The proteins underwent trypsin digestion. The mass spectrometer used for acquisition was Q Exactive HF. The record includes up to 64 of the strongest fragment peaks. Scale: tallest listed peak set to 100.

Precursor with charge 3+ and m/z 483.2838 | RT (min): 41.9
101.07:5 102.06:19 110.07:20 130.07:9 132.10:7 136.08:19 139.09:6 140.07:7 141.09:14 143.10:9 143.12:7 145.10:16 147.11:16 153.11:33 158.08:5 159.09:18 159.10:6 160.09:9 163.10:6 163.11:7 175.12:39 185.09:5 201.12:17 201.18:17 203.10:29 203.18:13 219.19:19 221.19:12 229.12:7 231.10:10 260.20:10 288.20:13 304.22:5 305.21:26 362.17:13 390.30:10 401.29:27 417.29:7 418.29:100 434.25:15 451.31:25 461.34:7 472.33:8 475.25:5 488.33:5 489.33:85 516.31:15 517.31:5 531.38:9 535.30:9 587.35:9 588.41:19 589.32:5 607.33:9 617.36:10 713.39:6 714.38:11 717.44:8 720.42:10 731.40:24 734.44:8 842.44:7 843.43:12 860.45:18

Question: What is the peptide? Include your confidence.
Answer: (itraq8)-LAVENTDLLR (prob. 99%)

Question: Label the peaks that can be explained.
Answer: 418.29 b1, 489.33 b2, 175.12 y1, 401.29 y3, 731.40 y6, 102.06 immonium E, 588.41 b3, 860.45 y7, 201.12 internal VE-CO, 516.31 y4, 288.20 y2, 843.43 y7-NH3, 714.38 y6-NH3, 390.30 a1, 617.36 y5, 717.44 b4, 229.12 internal VE, 842.44 y7-H2O, 461.34 a2, 713.39 y6-H2O

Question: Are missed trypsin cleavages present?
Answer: There are none.

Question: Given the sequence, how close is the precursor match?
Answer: Using the theoretical m/z of 483.2856, one obtains an error of -3.7 ppm.

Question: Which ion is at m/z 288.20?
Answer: m/z 288.20 = y2; the last 2 residues (LR), charge 1+.